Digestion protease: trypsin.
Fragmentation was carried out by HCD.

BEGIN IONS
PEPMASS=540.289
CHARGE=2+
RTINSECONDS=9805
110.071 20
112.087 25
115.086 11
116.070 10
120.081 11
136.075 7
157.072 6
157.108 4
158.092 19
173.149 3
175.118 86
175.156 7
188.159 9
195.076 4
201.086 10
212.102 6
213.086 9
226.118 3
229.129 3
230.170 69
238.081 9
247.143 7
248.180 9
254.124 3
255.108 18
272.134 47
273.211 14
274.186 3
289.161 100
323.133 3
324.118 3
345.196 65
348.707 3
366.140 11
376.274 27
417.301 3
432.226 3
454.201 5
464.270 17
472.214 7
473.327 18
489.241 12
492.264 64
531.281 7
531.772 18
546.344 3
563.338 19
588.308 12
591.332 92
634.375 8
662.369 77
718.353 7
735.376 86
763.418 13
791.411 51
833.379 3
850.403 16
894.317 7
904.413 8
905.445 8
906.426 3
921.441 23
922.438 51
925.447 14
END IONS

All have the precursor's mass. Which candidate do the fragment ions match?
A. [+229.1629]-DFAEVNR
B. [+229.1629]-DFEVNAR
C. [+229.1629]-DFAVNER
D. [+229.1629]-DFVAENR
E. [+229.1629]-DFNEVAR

Choice D, [+229.1629]-DFVAENR.

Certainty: 99%
Peak annotations: {"112.087": "Imm-R-NH3", "120.081": "Imm-F", "157.108": "y1-H2O", "158.092": "y1-NH3", "175.118": "y1", "201.086": "internal AE", "230.170": "tag ion", "247.143": "internal FV", "272.134": "y2-NH3", "289.161": "y2", "345.196": "b1", "464.270": "a2", "472.214": "y4-NH3", "489.241": "y4", "492.264": "b2", "531.281": "p-H2O 2+", "531.772": "p-NH3 2+", "563.338": "a3", "588.308": "y5", "591.332": "b3", "634.375": "a4", "662.369": "b4", "718.353": "y6-NH3", "735.376": "y6", "763.418": "a5", "791.411": "b5", "905.445": "b6"}